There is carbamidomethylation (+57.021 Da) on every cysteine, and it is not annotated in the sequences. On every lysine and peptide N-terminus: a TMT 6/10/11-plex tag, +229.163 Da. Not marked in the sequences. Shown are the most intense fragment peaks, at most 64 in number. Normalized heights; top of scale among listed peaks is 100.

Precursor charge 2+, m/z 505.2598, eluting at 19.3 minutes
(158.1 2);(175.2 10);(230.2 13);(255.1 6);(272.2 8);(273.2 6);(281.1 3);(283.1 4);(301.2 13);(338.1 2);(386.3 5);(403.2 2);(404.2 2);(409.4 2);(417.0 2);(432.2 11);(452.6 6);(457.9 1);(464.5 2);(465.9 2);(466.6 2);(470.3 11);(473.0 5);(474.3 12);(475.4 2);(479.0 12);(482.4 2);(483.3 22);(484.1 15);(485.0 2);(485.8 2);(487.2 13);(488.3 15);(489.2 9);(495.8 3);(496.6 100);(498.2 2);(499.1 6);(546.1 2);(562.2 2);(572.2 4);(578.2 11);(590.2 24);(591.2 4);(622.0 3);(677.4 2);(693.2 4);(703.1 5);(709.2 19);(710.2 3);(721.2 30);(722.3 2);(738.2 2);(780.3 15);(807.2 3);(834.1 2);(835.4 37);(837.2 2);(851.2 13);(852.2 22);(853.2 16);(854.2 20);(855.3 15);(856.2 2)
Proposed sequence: AMGTMNR
Estimated confidence: 99%
Modifications: only the fixed ones
Chemical formula: C37[13C]4H73N12[15N]O12S2
Calculated mass: 1008.5048 Da
Matched intensity: 45%
Protein match: Charged multivesicular body protein 2a (Chmp2a, Q9DB34)
Protein positions: 109-115
Neutral mass: 1008.505 Da
Peak labels:
* 496.6 = precursor-18(2+)
* 835.4 = b(6)
* 721.2 = b(5)
* 590.2 = b(4)
* 709.2 = y(6)
* 301.2 = b(1)
* 432.2 = b(2)
* 578.2 = y(5)
* 175.2 = y(1)
* 572.2 = b(4)-18
* 591.2 = b(4) 13C
* 710.2 = y(6) 13C
* 722.3 = b(5) 13C
* 158.1 = y(1)-17
* 404.2 = a(2)

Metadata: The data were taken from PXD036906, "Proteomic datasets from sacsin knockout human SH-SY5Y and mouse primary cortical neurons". Species: Mus musculus. Peptides were produced with trypsin as the protease. Spectra were acquired by CID fragmentation. Fragment tolerance: 0.5 m/z.